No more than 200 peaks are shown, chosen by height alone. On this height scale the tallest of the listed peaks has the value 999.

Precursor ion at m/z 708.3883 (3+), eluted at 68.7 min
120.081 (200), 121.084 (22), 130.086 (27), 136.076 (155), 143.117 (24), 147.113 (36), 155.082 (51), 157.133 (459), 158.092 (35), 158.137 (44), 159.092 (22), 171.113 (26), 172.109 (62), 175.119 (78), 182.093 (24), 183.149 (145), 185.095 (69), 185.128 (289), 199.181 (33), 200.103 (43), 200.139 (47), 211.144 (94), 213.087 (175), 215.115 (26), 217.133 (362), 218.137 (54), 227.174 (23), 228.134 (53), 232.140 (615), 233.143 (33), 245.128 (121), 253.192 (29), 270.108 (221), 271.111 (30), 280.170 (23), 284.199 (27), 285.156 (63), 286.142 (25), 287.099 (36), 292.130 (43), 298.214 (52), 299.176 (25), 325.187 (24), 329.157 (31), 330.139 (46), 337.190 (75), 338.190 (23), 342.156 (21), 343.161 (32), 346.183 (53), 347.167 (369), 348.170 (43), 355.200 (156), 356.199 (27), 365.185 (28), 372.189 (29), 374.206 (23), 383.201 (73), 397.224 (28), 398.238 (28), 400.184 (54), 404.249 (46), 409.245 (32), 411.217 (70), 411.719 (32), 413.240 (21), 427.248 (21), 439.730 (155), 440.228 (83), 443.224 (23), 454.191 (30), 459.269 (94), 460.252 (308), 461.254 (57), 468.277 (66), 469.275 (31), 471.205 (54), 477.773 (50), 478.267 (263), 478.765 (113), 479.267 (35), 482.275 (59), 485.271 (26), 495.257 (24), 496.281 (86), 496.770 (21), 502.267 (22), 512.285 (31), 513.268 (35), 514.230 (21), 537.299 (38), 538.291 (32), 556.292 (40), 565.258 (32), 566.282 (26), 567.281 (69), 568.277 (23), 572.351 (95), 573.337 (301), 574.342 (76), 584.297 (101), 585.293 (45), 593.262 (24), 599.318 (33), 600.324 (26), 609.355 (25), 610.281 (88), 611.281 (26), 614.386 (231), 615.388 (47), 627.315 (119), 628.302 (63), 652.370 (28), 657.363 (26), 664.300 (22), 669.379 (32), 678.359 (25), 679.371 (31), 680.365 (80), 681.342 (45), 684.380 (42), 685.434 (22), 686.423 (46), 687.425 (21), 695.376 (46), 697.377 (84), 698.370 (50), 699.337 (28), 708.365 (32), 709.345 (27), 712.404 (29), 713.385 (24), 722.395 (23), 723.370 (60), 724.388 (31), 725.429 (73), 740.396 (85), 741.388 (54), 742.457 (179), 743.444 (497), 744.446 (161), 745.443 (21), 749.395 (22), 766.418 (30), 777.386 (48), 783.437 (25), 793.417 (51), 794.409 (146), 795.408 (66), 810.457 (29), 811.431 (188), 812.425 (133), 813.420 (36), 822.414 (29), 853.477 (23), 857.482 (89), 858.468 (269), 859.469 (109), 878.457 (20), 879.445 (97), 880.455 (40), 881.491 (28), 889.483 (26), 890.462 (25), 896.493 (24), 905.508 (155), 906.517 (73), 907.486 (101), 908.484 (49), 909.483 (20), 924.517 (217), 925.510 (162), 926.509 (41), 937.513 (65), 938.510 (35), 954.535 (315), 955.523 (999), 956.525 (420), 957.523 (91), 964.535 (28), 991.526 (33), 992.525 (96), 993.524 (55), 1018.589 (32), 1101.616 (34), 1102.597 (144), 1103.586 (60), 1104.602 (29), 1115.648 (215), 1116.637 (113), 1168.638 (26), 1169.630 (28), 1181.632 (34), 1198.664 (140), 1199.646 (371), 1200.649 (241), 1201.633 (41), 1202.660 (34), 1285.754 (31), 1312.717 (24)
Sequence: AILDNGLNLPFPDGLLIN(+0.98)GR, 0.99
PTMs: deamidation on N18 | Mass error: +0.4 ppm | Backbone bonds with an ion: 16 of 19 | Source protein: L-ascorbate oxidase homolog (OLEA9_A064167, A0A8S0QN07) | Protein positions: 175-194 | Organism: Olea europaea | Neutral mass: 2122.143 Da
Ions assigned: {"120.08": "immonium F", "121.08": "immonium F M+1", "143.12": "internal-GL-28", "157.13": "a(2)", "158.09": "y(1)-17", "158.14": "a(2) M+1", "171.11": "internal-GL", "175.12": "y(1)", "183.15": "internal-LP-28", "185.13": "b(2)", "199.18": "internal-IL-28", "200.14": "internal-LN-28", "211.14": "internal-LP", "213.09": "internal-PD", "215.12": "y(2)-17", "217.13": "internal-PF-28", "218.14": "internal-PF-28 M+1", "227.17": "internal-IL", "228.13": "internal-LN", "232.14": "y(2)", "233.14": "y(2) M+1", "245.13": "internal-PF", "270.11": "internal-PDG", "271.11": "internal-PDG M+1", "284.20": "internal-GLL", "285.16": "internal-NGL", "286.14": "internal-DGL", "287.10": "internal-DNG", "298.21": "b(3)", "325.19": "internal-NLP", "329.16": "y(3)-18", "330.14": "y(3)-17", "343.16": "internal-LDN", "347.17": "y(3)", "348.17": "y(3) M+1", "398.24": "internal-GLNL", "400.18": "internal-LDNG", "413.24": "b(4)", "443.22": "y(4)-17", "460.25": "y(4)", "461.25": "y(4) M+1", "478.27": "y(9)^2+", "478.77": "y(9)^2+ M+1", "479.27": "y(9)^2+ M+2", "496.28": "internal-PDGLL", "514.23": "internal-PFPDG", "567.28": "b(6)-17", "573.34": "y(5)", "574.34": "y(5) M+1", "584.30": "b(6)", "627.32": "internal-PFPDGL", "679.37": "b(7)-18", "680.37": "b(7)-17", "686.42": "y(6)", "687.43": "y(6) M+1", "743.44": "y(7)", "744.45": "y(7) M+1", "745.44": "y(7) M+2", "783.44": "a(8)", "793.42": "b(8)-18", "794.41": "b(8)-17", "795.41": "b(8)-17 M+1", "811.43": "b(8)", "858.47": "y(8)", "859.47": "y(8) M+1", "907.49": "b(9)-17", "908.48": "b(9)-17 M+1", "909.48": "b(9)-17 M+2", "924.52": "b(9)", "937.51": "y(9)-18", "938.51": "y(9)-18 M+1", "955.52": "y(9)", "956.53": "y(9) M+1", "957.52": "y(9) M+2", "1102.60": "y(10)", "1168.64": "b(11)", "1181.63": "y(11)-18", "1199.65": "y(11)", "1200.65": "y(11) M+1", "1312.72": "y(12)"}

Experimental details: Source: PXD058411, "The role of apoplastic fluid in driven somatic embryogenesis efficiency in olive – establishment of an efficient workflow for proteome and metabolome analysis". The specimen is from Olea europaea subsp. europaea. Recorded for this sample: strain: cultivar Galega vulgar, embryogenic line; material: conditioned culture medium (secretome). Peptides were generated by digestion with trypsin. Measurements were performed with Orbitrap Exploris 240 as the instrument.